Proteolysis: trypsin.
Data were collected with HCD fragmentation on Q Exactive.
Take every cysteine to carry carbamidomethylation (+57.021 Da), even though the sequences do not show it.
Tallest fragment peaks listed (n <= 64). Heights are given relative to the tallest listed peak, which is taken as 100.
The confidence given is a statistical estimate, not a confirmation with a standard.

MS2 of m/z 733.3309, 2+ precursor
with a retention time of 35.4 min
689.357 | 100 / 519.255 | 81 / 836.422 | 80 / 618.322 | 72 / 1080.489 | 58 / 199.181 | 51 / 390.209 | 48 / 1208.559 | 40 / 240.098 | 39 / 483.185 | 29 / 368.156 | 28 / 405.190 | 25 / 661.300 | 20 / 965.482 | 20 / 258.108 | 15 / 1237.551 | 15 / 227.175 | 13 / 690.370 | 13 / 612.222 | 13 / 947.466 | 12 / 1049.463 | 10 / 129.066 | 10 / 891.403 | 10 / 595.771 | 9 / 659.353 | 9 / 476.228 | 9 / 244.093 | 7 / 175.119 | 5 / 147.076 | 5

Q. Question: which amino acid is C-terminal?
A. Arginine [R].

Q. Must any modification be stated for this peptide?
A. No, there is none to report.

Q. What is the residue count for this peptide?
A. It has 12 residues.

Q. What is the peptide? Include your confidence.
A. EQQDEFAVESQR, 99%

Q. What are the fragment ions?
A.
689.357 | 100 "y(6)" / 519.255 | 81 "y(4)" / 836.422 | 80 "y(7)" / 618.322 | 72 "y(5)" / 1080.489 | 58 "y(9)" / 199.181 | 51 "?" / 390.209 | 48 "y(3)" / 1208.559 | 40 "y(10)" / 240.098 | 39 "b(2)-H2O" / 483.185 | 29 "b(4)-H2O" / 368.156 | 28 "b(3)-H2O" / 405.190 | 25 "?" / 661.300 | 20 "?" / 965.482 | 20 "y(8)" / 258.108 | 15 "b(2)" / 1237.551 | 15 "?" / 227.175 | 13 "?" / 690.370 | 13 "?" / 612.222 | 13 "b(5)-H2O" / 947.466 | 12 "y(8)-H2O" / 1049.463 | 10 "?" / 129.066 | 10 "?" / 891.403 | 10 "?" / 595.771 | 9 "y(10)-H2O++" / 659.353 | 9 "?" / 476.228 | 9 "?" / 244.093 | 7 "internal QD" / 175.119 | 5 "y(1)" / 147.076 | 5 "?"

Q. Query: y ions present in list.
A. y1, y3, y4, y5, y6, y7, y8, y9 and y10.

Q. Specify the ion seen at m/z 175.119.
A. The m/z 175.119 peak is y(1), meaning the last residue (R), charge 1+.